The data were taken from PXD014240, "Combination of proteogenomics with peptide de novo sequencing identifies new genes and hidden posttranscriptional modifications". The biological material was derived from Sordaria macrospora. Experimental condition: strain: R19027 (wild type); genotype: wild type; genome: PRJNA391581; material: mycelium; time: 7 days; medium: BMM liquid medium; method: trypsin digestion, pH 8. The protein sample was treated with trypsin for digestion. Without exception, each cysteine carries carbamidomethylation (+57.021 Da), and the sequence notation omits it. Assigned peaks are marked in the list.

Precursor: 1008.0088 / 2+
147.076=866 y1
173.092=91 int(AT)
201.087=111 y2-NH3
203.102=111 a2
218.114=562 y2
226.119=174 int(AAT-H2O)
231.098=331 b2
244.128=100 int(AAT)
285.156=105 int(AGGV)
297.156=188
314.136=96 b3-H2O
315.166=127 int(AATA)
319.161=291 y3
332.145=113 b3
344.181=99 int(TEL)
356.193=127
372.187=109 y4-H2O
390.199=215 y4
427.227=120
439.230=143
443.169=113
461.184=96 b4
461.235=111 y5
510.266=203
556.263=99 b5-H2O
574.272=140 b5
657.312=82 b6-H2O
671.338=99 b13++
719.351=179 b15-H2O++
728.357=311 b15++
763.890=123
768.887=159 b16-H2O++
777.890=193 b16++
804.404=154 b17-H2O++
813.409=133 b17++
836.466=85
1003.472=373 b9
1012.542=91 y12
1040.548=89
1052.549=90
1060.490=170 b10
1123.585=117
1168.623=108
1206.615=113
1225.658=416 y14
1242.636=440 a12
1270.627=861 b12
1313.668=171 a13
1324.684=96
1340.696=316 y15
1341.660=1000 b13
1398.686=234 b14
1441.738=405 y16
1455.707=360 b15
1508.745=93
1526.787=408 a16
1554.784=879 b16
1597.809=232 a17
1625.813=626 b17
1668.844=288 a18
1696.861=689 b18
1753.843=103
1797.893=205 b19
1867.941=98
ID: TETELTDGRGPIAGGVAATAQ (high)
Molecular formula: C83H139N25O33
Calculated monoisotopic mass: 2013.9967 Da
Precursor error: +3.1 ppm
Share of listed intensity explained: 87%
Organism: Sordaria macrospora
Observed mass: 2014.003 Da
Residues whose order the peaks leave open: T1-E2, G8-R9, P11-I12